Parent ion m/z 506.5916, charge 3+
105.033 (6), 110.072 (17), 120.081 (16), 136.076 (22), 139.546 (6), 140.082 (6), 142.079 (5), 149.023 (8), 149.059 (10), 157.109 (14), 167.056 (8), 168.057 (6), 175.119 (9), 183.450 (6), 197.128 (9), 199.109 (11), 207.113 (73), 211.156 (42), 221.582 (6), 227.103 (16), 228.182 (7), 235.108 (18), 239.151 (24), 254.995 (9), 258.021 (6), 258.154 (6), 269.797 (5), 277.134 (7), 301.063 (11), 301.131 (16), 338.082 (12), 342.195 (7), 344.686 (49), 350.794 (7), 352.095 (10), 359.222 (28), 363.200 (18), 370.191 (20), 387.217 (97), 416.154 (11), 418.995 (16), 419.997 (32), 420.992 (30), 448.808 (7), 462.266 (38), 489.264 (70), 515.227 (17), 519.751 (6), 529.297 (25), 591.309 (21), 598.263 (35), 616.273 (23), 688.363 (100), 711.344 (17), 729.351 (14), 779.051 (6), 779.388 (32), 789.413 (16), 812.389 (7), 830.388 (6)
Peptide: HYDVTITPEVTSR
Match probability: 0.99
Measured neutral mass: 1516.753 Da | Cleavage: one end was not made by the enzyme | Order taken from the database: H1-Y2, T11-S12
What each peak is:
105.033 6 ?
110.072 17 imm(H)
120.081 16 ?
136.076 22 imm(Y)
139.546 6 ?
140.082 6 ?
142.079 5 ?
149.023 8 ?
149.059 10 ?
157.109 14 y1-H2O
167.056 8 ?
168.057 6 ?
175.119 9 y1
183.450 6 ?
197.128 9 ?
199.109 11 ?
207.113 73 ?
211.156 42 ?
221.582 6 ?
227.103 16 ?
228.182 7 ?
235.108 18 ?
239.151 24 ?
254.995 9 ?
258.021 6 ?
258.154 6 ?
269.797 5 ?
277.134 7 ?
301.063 11 ?
301.131 16 b2
338.082 12 ?
342.195 7 ?
344.686 49 y6++
350.794 7 ?
352.095 10 ?
359.222 28 ?
363.200 18 y3
370.191 20 ?
387.217 97 ?
416.154 11 b3
418.995 16 ?
419.997 32 ?
420.992 30 ?
448.808 7 ?
462.266 38 y4
489.264 70 ?
515.227 17 b4
519.751 6 b9-H2O++
529.297 25 ?
591.309 21 y5
598.263 35 b5-H2O
616.273 23 b5
688.363 100 y6
711.344 17 b6-H2O
729.351 14 b6
779.051 6 ?
779.388 32 ?
789.413 16 y7
812.389 7 b7-H2O
830.388 6 ?

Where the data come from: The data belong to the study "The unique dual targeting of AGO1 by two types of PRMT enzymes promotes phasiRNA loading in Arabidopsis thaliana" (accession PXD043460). The analysed material came from Arabidopsis thaliana. The study examines arginine methylation of the Arabidopsis silencing effector AGO1 and the PRMT enzymes responsible. An AGO1 protein band excised from SDS-PAGE was digested and analysed by LC-MS/MS to map symmetric and asymmetric arginine dimethylation sites. Protein digestion was performed with trypsin. Tandem mass spectra were obtained on Q Exactive.